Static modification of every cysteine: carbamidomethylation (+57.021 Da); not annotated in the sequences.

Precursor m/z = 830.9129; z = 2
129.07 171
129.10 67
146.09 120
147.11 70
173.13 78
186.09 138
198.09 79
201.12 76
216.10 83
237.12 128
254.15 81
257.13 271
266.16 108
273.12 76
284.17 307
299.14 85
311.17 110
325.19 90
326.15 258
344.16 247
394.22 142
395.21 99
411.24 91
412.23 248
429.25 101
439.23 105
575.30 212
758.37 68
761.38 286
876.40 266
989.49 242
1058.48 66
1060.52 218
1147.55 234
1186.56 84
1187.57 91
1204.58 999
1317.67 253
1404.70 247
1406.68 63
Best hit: ASNALGSASASTYFGTR
Posterior probability: 0.90
Formula: C70H109N21O26 | Calculated mass: 1659.7853 Da | Bonds covered: 6 of 16 | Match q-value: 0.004 | Organism: Equus caballus | Measured neutral mass: 1659.811 Da | Peptide ends: one end was not made by the enzyme | Stretches of unproven order: A1-N3, S9-R17
Interpreted peaks:
internal NA: 186.09
internal GSA: 216.10
b3: 273.12
b4-H2O: 326.15
b4: 344.16
y9: 989.49
y10: 1060.52
y11: 1147.55
y12-H2O: 1186.56
y12-H2O 13C: 1187.57
y12: 1204.58
y13: 1317.67

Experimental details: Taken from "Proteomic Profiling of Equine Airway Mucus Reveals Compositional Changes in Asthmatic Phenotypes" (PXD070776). Source species: Equus caballus. Sample conditions: material: airway mucus from bronchoalveolar lavage fluid; extract: Alcian Blue precipitated mucus pellet, FASP tryptic digest. enzyme=trypsin. Which instrument and fragmentation? Q Exactive HF and HCD.